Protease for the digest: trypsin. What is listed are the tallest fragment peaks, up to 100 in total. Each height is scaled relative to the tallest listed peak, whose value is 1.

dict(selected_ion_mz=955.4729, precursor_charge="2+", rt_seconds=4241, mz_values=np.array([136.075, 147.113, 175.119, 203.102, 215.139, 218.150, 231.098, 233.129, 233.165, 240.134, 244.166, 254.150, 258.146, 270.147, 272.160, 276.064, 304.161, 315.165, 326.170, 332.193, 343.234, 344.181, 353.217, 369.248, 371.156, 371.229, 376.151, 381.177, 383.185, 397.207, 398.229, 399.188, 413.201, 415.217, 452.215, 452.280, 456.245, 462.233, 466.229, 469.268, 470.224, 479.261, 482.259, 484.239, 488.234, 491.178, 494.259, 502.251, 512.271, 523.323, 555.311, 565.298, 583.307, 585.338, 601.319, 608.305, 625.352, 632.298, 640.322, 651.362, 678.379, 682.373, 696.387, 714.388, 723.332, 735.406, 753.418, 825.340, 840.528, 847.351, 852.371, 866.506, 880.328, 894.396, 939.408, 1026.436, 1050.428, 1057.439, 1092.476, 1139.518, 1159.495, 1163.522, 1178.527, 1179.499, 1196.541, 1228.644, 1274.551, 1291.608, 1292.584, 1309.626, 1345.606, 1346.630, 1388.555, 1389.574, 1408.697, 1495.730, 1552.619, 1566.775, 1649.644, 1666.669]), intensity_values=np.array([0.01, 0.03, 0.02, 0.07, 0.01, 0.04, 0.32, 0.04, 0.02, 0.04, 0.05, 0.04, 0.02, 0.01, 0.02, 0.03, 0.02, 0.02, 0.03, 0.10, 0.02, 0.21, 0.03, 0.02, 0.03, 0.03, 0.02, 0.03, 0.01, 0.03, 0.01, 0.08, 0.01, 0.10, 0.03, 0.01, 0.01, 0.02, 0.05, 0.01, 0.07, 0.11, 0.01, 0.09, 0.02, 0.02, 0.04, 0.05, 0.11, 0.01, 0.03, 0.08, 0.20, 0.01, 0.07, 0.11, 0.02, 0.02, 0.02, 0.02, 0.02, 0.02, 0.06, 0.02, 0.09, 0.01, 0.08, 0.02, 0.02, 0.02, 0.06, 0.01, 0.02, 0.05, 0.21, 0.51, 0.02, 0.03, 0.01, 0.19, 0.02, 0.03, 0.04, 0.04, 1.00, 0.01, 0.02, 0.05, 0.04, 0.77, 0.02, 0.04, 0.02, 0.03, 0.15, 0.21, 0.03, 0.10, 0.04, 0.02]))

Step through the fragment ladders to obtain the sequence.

The neutral mass is 1908.931 Da for the 2+ precursor at m/z 955.4729.

y fragments, read from the C-terminus, starting with one water and one proton (19.018):
y1 147.113: +128.095 = K
y2 218.150: +71.037 = A
y3 332.193: +114.043 = N
y4 479.261: +147.068 = F
y5 608.305: +129.044 = E
y6 723.332: +115.027 = D
y7 852.371: +129.039 = E
y8 939.408: +87.037 = S
y9 1026.436: +87.028 = S
y10 1139.518: +113.082 = L/I
y11 1196.541: +57.023 = G
y12 1309.626: +113.085 = L/I
y13 1408.697: +99.071 = V
y14 1495.730: +87.033 = S
y15 1566.775: +71.045 = A
Mass difference, last y ion to MH+: 343.16 = residues left unassigned

b ladder, starting at 1.007 for a proton, read from the N-terminus:
b2 231.098: +230.091 = maybe E + T, or M + V; order not shown
b3 344.181: +113.083 = L/I
b4 415.217: +71.036 = A
b5 502.251: +87.034 = S
b6 601.319: +99.068 = V

From these steps alone: [230.091 Da]LASVLGLSSEDEFNAK. I and L are not distinguished.

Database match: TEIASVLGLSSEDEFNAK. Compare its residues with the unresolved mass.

The gap of 230.091 is TE, calculated 230.090.
Calculated mass 1908.932 Da; observed 1908.931 Da.

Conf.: 99%
Annotation: y1 147.113, a2 203.102, y2 218.150, b2 231.098, internal ASV-H2O 240.134, internal IAS-H2O 254.150, internal ASV 258.146, internal IAS 272.160, y3-NH3 315.165, b3-H2O 326.170, y3 332.193, b3 344.181, internal IASV 371.229, b4-H2O 397.207, b4 415.217, y4-NH3 462.233, y4 479.261, b5-H2O 484.239, b5 502.251, b6-H2O 583.307, b6 601.319, y5 608.305, b7-H2O 696.387, y6 723.332, b8-H2O 753.418, y7 852.371, b9-H2O 866.506, y8 939.408, y9 1026.436, y10 1139.518, y11-H2O 1178.527, y11 1196.541, y12-H2O 1291.608, y12 1309.626, y13 1408.697, y14 1495.730, y15 1566.775